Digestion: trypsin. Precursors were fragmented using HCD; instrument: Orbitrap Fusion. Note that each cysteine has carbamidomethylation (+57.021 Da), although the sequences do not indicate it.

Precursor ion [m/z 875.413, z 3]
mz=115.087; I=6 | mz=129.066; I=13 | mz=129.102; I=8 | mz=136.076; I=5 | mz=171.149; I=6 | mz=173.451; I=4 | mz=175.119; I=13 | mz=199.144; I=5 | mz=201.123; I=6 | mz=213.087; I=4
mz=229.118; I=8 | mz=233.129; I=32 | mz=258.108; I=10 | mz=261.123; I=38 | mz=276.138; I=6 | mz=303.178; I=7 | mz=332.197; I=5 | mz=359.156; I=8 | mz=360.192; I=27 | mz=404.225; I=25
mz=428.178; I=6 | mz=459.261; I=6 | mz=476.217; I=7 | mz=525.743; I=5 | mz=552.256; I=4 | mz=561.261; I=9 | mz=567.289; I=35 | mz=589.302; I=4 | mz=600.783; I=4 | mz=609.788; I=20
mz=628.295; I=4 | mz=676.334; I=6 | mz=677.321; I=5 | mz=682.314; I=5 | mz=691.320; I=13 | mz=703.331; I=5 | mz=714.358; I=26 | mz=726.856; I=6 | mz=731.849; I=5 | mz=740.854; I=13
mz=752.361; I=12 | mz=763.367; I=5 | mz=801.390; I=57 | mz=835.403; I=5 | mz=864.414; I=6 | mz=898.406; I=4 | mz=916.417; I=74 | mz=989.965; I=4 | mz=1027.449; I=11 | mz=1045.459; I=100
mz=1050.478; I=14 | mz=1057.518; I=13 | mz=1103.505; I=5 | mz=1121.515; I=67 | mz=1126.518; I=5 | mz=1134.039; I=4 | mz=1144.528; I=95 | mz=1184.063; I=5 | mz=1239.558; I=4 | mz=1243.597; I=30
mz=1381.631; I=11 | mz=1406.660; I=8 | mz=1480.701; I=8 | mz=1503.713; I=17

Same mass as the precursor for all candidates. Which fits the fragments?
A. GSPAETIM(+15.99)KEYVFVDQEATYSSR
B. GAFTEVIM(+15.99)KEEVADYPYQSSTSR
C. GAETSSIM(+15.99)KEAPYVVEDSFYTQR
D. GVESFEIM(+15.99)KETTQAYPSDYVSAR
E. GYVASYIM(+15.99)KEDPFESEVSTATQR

It is C, GAETSSIM(+15.99)KEAPYVVEDSFYTQR.

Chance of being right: 0.99
Peak annotations: b2+ (129.07), immonium Y (136.08), int(VV-CO) (171.15), y1+ (175.12), int(VV) (199.14), int(SI) (201.12), int(VE) (229.12), int(PY-CO) (233.13), b3+ (258.11), int(PY) (261.12), int(M(+15.99)K) (276.14), y2+ (303.18), b4+ (359.16), int(PYV) (360.19), y3+ (404.23), b5-H2O+ (428.18), int(PYVV) (459.26), int(M(+15.99)KEA) (476.22), b10++ (525.74), b11-H2O++ (552.26), b11++ (561.26), y4+ (567.29), b12-H2O++ (600.78), b12++ (609.79), b7-H2O+ (628.30), b13-H2O++ (682.31), b13++ (691.32), int(PYVVED) (703.33), y5+ (714.36), b14-H2O++ (731.85), b14++ (740.85), y12++ (752.36), y6+ (801.39), y7-H2O+ (898.41), y7+ (916.42), y16++ (989.97), y8-H2O+ (1027.45), y8+ (1045.46), b10+ (1050.48), b11-CH4SO+ (1057.52), b11-H2O+ (1103.51), b11+ (1121.52), y9-H2O+ (1126.52), y9+ (1144.53), y20++ (1184.06), y10+ (1243.60), b13+ (1381.63), y11+ (1406.66), b14+ (1480.70), y12+ (1503.71)